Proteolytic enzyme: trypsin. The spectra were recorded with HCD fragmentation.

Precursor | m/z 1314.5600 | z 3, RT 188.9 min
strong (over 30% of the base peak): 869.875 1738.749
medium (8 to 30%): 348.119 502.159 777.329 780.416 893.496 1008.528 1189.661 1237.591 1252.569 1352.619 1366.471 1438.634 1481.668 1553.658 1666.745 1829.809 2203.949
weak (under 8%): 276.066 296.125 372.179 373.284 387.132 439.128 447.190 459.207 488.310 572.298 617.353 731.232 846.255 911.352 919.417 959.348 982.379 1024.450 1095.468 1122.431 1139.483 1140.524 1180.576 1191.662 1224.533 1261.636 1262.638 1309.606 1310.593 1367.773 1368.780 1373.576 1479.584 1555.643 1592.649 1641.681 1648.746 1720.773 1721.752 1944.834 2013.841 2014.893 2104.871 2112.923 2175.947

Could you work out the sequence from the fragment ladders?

Precursor m/z 1314.5600, charge 3+, neutral mass 3940.658 Da.

Take water plus a proton (19.018) as the start and read the y series from the C-terminus:
y(n) 373.284: +354.266 = a gap, left open
y(n) 488.310: +115.026 = D
y(n) 617.353: +129.043 = E
y(n) 780.416: +163.063 = Y
y(n) 893.496: +113.080 = L/I
y(n) 1008.528: +115.032 = D
y(n) 1180.576: +172.048 = perhaps D + G (order unknown)
y(n) 1237.591: +57.015 = G
y(n) 1352.619: +115.028 = D
y(n) 1481.668: +129.049 = E
y(n) 1641.681: +160.013 = C(+57.02)
y(n) 1738.749: +97.068 = P
Subtracting the last y ion from MH+: 2202.92 = a gap, left open

The b ions, taken from the N-terminus, build up from a proton (1.007):
b(n) 459.207: +458.200 = a gap, left open
b(n) 572.298: +113.091 = L/I
b(n) 1024.450: +452.152 = a gap, left open
b(n) 1139.483: +115.033 = D
b(n) 1252.569: +113.086 = L/I
b(n) 1309.606: +57.037 = G
b(n) 1438.634: +129.028 = E
b(n) 1553.658: +115.024 = D
b(n) 1666.745: +113.087 = L/I
b(n) 1829.809: +163.064 = Y
b(n) 1944.834: +115.025 = D
b(n) 2104.871: +160.037 = C(+57.02)
b(n) 2203.949: +99.078 = V

Partial sequence: [gap 458.200]L[gap 452.152]DLGEDLYDC[+57.0215]VPC[+57.0215]EDG[gap 172.048]DLYED[gap 354.266]. Leu and Ile weigh the same, so both are written L.

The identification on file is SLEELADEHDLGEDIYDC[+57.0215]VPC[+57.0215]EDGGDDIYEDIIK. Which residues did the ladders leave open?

- SLEE: calculated 458.201, observed 458.200
- ADEH: calculated 452.166, observed 452.152
- GD: calculated 172.048, observed 172.048
- IIK: calculated 354.263, observed 354.266
Total: 3940.667 Da calculated, 3940.658 Da from the precursor.

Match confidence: 99%
What each peak is: 276.066 DC[+57.0215] internal; 372.179 LEE internal; 373.284 y3; 387.132 PC[+57.0215]E internal; 439.128 YDC[+57.0215] internal; 459.207 b4; 488.310 y4; 502.159 PC[+57.0215]ED internal; 572.298 b5; 617.353 y5; 777.329 b14++; 780.416 y6; 869.875 y15++; 893.496 y7; 919.417 y16++; 1008.528 y8; 1024.450 b9; 1139.483 b10; 1180.576 y10; 1237.591 y11; 1252.569 b11; 1309.606 b12; 1352.619 y12; 1438.634 b13; 1481.668 y13; 1553.658 b14; 1592.649 y27++; 1641.681 y14; 1648.746 b15-H2O; 1666.745 b15; 1721.752 y15-NH3; 1738.749 y15; 1829.809 b16; 1944.834 b17; 2104.871 b18; 2175.947 a19; 2203.949 b19